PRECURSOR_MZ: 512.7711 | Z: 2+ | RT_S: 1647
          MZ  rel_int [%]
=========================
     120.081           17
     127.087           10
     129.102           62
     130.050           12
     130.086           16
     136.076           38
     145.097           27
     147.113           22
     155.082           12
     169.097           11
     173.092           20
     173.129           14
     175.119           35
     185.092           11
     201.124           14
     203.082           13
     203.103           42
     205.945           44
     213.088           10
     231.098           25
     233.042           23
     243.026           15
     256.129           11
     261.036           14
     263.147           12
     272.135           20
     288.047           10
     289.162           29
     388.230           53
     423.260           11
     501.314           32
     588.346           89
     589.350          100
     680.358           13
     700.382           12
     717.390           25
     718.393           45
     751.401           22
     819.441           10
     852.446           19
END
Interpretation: ATTAQEYLK
P(correct): 99%
Mods: none
Formula: C45H73N11O16
Error: +3.9 ppm
Explained intensity: 27%
Cleavages seen: 5 of 8
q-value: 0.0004
Organism: Homo sapiens
Specificity: one end was not made by the enzyme
Ions assigned: 129.102 y1-H2O | 136.076 immonium Y | 145.097 a2 | 751.401 y6 | 147.113 y1 | 173.092 b2 | 852.446 y7 | 130.086 y1-NH3 | 680.358 y5 | 155.082 b2-H2O | 423.260 y3 | 256.129 b3-H2O

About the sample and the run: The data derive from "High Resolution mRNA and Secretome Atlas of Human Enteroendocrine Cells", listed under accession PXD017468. Source species: Homo sapiens. Sample conditions: material: organoid conditioned medium; treatment: forskolin; dose: 10 µM; time: 24 h secretion after 5 days differentiation; extract: 10 kDa filtrate, endogenous peptides. The proteins had been digested by trypsin. For these measurements the instrument was Q Exactive HF and fragmentation was done by HCD.